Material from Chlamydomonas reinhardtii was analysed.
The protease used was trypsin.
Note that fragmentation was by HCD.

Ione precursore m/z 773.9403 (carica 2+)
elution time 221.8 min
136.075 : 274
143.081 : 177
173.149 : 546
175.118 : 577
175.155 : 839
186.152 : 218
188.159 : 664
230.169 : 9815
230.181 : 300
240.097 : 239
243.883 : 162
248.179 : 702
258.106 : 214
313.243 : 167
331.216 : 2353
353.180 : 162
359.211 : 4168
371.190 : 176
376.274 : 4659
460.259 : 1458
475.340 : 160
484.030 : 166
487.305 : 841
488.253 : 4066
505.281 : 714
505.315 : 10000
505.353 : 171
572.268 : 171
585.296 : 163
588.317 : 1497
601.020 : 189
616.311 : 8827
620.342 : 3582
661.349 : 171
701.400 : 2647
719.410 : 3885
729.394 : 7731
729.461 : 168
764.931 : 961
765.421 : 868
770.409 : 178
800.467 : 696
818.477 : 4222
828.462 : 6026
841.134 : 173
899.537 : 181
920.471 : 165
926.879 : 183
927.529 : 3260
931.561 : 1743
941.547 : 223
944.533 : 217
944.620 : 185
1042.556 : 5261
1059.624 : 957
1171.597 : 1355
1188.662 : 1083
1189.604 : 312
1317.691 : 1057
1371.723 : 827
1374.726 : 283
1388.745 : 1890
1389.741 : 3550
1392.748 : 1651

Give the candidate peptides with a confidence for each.
(tmt)-EEQIVVDEK(tmt)
Estimated confidence: secure
Close rivals: none found

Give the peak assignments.
230.169 [tag ion] | 240.097 [int(EQ-H2O)] | 258.106 [int(EQ)] | 331.216 [a1] | 353.180 [int(EQI-H2O)] | 359.211 [b1] | 371.190 [int(EQI)] | 376.274 [y1] | 460.259 [a2] | 487.305 [y2-H2O] | 488.253 [b2] | 505.315 [y2] | 588.317 [a3] | 616.311 [b3] | 620.342 [y3] | 701.400 [y4-H2O] | 719.410 [y4] | 729.394 [b4] | 764.931 [parent-H2O(2+)] | 765.421 [parent-NH3(2+)] | 800.467 [y5-H2O] | 818.477 [y5] | 828.462 [b5] | 899.537 [a6] | 927.529 [b6] | 931.561 [y6] | 1042.556 [b7] | 1059.624 [y7] | 1171.597 [b8] | 1188.662 [y8]

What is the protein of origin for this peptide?
Dynein beta chain, flagellar outer arm (ODA4, Q39565), residues 3146 to 3154 (shared; other genes: 1).